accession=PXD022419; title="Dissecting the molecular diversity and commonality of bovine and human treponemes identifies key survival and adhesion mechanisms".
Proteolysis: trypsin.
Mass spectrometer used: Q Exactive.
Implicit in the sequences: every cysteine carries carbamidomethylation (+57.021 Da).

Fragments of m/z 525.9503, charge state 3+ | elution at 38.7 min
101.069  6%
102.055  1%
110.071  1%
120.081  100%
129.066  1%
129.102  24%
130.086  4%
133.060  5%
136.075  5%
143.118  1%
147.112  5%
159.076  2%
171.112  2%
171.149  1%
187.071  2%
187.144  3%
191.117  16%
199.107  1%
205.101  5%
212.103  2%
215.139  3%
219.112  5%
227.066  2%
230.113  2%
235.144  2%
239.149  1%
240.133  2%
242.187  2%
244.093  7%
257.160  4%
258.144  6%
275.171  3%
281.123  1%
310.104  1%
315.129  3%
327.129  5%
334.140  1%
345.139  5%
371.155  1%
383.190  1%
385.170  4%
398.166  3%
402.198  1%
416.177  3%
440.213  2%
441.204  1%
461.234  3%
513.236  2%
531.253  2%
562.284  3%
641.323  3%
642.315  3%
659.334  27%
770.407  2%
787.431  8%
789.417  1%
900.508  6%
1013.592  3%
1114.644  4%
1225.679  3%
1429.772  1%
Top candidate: FADQTLLKPTGEQK
ID confidence: 99%
Could also be: none
Molecular formula: C70H114N18O23
Theoretical neutral mass: 1574.8304 Da
Error: -0.9 ppm
Share of listed intensity explained: 85%
Order not shown by the fragments: F1-A2, G11-E12
Assignments:
102.055 → imm. E
120.081 → imm. F
129.102 → y1-H2O
130.086 → y1-NH3
147.112 → y1
159.076 → internal TG
171.112 → internal PT-CO
187.071 → internal AD
187.144 → internal TL-CO
191.117 → a2
199.107 → internal PT
212.103 → internal QT-H2O
215.139 → internal TL
219.112 → b2
230.113 → internal QT
242.187 → internal LK
244.093 → internal DQ
257.160 → y2-H2O
258.144 → y2-NH3
275.171 → y2
315.129 → internal ADQ
327.129 → internal DQT-H2O
334.140 → b3
345.139 → internal DQT
385.170 → internal PTGE
416.177 → internal ADQT
461.234 → y4
562.284 → y5
641.323 → y6-H2O
642.315 → y6-NH3
659.334 → y6
770.407 → y7-NH3
787.431 → y7
789.417 → b7
900.508 → y8
1013.592 → y9
1114.644 → y10
1225.679 → y11-NH3